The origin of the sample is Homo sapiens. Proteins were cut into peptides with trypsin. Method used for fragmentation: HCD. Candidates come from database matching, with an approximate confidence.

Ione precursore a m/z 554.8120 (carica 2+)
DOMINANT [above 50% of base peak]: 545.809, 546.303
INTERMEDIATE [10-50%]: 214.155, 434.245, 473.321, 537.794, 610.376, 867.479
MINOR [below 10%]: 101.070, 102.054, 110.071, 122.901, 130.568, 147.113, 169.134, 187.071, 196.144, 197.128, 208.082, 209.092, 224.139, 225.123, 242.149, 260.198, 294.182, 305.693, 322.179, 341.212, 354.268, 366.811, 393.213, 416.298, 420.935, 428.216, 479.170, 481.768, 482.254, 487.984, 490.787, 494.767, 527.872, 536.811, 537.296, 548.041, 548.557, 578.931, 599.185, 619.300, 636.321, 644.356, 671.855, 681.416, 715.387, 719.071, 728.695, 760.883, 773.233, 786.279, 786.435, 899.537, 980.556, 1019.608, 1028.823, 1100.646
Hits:
1) QLGEAHGRLK (confidence 99%)
Modified residues: none
Theoretical neutral mass: 1107.6149 Da
Mass error: -4.9 ppm
Matched intensity: 73%
Bonds covered: 8 of 9
From protein: Early endosome antigen 1 (EEA1, Q15075)
Position in protein: 429-438
Precursor neutral mass: 1107.609 Da
Stretches of unproven order: G3-E4
Assigned peaks:
mz,ion
546.303,parent-NH3++
545.809,parent-H2O++
867.479,y8
214.155,a2
610.376,y5
473.321,y4
434.245,y8++
980.556,y9
490.787,y9++
242.149,b2
681.416,y6
187.071,int(GE)
341.212,y6++
102.054,immonium E
147.113,y1
225.123,b2-NH3
101.070,a1
224.139,b2-H2O
305.693,y5++
481.768,b9++
260.198,y2
416.298,y3
110.071,immonium H
428.216,b4